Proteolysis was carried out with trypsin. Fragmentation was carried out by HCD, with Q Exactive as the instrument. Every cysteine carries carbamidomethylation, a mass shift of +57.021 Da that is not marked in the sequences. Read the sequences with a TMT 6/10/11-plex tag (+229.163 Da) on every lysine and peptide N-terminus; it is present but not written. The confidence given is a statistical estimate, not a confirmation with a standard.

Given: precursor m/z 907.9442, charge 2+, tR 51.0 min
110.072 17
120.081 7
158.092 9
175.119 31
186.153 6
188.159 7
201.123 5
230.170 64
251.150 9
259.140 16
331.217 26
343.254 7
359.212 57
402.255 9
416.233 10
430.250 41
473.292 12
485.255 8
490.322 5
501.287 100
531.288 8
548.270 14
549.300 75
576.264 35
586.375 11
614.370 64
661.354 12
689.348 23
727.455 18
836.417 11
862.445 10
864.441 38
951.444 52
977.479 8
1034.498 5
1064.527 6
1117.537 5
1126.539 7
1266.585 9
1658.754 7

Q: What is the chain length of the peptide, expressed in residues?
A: It contains 14 residues.

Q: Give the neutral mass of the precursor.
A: Applying (m/z − 1.00728) × 2 yields 1813.874 Da.

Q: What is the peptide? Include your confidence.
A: EGCIFDLSDSSVTR
Conf.: near certain, 99%
Alternatives: -

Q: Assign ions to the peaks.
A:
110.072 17 ?
120.081 7 F immonium
158.092 9 y(1)-NH3
175.119 31 y(1)
186.153 6 ?
188.159 7 ?
201.123 5 internal-LS
230.170 64 tag ion
251.150 9 ?
259.140 16 y(2)-NH3
331.217 26 a(1)
343.254 7 ?
359.212 57 b(1)
402.255 9 ?
416.233 10 b(2)
430.250 41 ?
473.292 12 ?
485.255 8 ?
490.322 5 ?
501.287 100 ?
531.288 8 y(5)-H2O
548.270 14 a(3)
549.300 75 y(5)
576.264 35 b(3)
586.375 11 ?
614.370 64 ?
661.354 12 a(4)
689.348 23 b(4)
727.455 18 ?
836.417 11 b(5)
862.445 10 ?
864.441 38 y(8)
951.444 52 b(6)
977.479 8 ?
1034.498 5 ?
1064.527 6 b(7)
1117.537 5 ?
1126.539 7 y(10)
1266.585 9 b(9)
1658.754 7 ?

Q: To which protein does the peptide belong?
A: N-terminal Xaa-Pro-Lys N-methyltransferase 2 (Ntmt2, B2RXM4), residues 227 to 240.

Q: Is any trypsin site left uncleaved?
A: It has none.

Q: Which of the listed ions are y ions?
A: y1, y5, y8 and y10.

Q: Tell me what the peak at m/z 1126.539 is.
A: m/z 1126.539 represents y(10), namely the last 10 residues (FDLSDSSVTR), charge 1+.